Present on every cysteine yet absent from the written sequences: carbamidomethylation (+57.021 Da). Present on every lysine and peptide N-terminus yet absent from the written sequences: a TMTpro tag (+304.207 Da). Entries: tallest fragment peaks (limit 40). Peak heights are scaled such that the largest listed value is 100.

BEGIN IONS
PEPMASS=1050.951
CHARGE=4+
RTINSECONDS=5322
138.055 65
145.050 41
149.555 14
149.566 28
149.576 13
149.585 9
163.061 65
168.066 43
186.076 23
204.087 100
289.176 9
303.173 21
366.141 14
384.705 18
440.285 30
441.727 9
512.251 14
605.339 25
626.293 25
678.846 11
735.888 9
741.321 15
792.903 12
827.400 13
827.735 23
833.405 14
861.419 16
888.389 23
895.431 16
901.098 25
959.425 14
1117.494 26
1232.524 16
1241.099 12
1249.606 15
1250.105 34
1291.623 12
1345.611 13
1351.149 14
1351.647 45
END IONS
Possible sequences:
1. YHYN(HexNAc2Hex8)GTLLDGTAFDNSYSR | high, 90%
Elemental formula: C169[13C]7H267N29[15N]2O86
Theoretical neutral mass: 4199.7648 Da
Backbone bonds with an ion: 11 of 18
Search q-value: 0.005
Protein: Peptidyl-prolyl cis-trans isomerase FKBP10 (Fkbp10, Q61576)
Position in protein: 178-196
Taxon: Mus musculus
Residues the ladder does not order: Y1-H2, G5-L7, G10-T11, S16-R19
Explained peaks:
138.055	HexNAc fragment
168.066	HexNAc-2H2O
186.076	HexNAc-H2O
204.087	HexNAc
303.173	b2^2
366.141	HexHexNAc
384.705	b3^2
440.285	a1
441.727	b4^2
512.251	y4
605.339	b2
626.293	y5
741.321	y6
833.405	Y0^3
888.389	y7
901.098	Y1^3
959.425	y8
1117.494	y10
1232.524	y11
1249.606	Y0^2
1250.105	Y0^2 13C
1345.611	y12
1351.149	Y1^2
1351.647	Y1^2 13C

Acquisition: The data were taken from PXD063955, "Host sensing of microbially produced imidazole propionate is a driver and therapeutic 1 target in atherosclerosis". Material from Mus musculus was analysed. Digested with trypsin. For these measurements the instrument was Orbitrap Fusion and fragmentation was done by HCD.